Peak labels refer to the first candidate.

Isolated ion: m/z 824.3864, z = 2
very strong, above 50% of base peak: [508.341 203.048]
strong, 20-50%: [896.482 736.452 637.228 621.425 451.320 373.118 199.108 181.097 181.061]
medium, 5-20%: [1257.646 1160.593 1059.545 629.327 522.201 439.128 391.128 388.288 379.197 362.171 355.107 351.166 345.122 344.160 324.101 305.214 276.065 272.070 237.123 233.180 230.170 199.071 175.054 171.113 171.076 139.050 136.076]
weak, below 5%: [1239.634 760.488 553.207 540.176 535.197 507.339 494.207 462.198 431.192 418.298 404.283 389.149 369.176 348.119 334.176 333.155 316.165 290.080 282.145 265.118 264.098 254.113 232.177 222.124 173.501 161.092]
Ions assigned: {"508.341": "y2", "203.048": "b1", "621.425": "y3", "736.452": "y4", "373.118": "b3-H2O", "896.482": "y5", "451.320": "y1", "181.097": "TP-H2O internal", "199.108": "TP internal", "637.228": "PTYC[Carbamidomethyl]D internal", "272.070": "b2-H2O", "171.113": "LG internal", "344.160": "PTY-H2O internal", "1257.646": "y8", "1059.545": "y6", "136.076": "imm Y", "175.054": "a1", "305.214": "cleaved tag", "439.128": "YC[Carbamidomethyl]D internal", "629.327": "y8 2+", "276.065": "C[Carbamidomethyl]D internal", "391.128": "b3", "362.171": "PTY internal", "237.123": "TY-CO internal", "1160.593": "y7", "324.101": "YC[Carbamidomethyl] internal", "522.201": "PTYC[Carbamidomethyl] internal", "389.149": "C[Carbamidomethyl]DL internal", "290.080": "b2", "265.118": "TY internal", "1239.634": "y8-H2O", "540.176": "TYC[Carbamidomethyl]D internal"}
Suggested sequence: [Acetyl]-C[Carbamidomethyl]STPTYC[Carbamidomethyl]DLGK[TMTpro] (high, 99%)
Mods: acetylation on the N-terminus, carbamidomethylation on C1, carbamidomethylation on C7 and a TMTpro tag on K11
Elemental formula: C63[13C]7H111N15[15N]2O24S2
Mass error: -1.4 ppm
Explained intensity: 77%
From protein: Non-selective voltage-gated ion channel VDAC3 (Vdac3, Q9R1Z0)
Location: 2-12
Organism: Rattus norvegicus
Neutral mass: 1646.758 Da

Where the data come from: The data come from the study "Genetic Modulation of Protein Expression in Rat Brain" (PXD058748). organism=Rattus norvegicus. Recorded for this sample: material: whole brain. Digest: trypsin. Acquisition: HCD on Orbitrap Fusion.